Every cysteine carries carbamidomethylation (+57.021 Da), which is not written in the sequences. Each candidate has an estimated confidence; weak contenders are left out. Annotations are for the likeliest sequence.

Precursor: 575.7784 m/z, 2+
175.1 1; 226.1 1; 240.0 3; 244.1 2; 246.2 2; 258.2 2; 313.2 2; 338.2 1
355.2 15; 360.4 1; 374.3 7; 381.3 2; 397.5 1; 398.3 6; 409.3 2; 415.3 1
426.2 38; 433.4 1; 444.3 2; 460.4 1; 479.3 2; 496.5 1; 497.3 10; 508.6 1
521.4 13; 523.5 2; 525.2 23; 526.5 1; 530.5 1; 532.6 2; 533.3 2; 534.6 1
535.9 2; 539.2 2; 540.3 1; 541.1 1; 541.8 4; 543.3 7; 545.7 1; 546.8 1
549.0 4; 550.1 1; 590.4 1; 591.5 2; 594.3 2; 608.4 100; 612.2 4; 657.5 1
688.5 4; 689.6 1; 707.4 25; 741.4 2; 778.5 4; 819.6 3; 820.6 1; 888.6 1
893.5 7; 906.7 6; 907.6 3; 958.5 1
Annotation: 246.2 [y2], 355.2 [b3-H2O], 374.3 [y3], 426.2 [b4-H2O], 521.4 [y4], 525.2 [b5-H2O], 543.3 [b5], 608.4 [y5], 612.2 [b6-H2O], 707.4 [y6], 778.5 [y7], 893.5 [y8]
Best match: EQDAVSFQAR, confident, 99%
Modified residues: none
Chemical formula: C48H75N15O18
Precursor error: +0.7 ppm
Intensity explained: 71%
Bond coverage: 7 of 9
Observed mass: 1149.542 Da
Residues the ladder does not order: E1-Q2, A9-R10

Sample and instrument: The proteins underwent trypsin digestion. Fragments were measured at unit resolution, so match them within 0.5 m/z.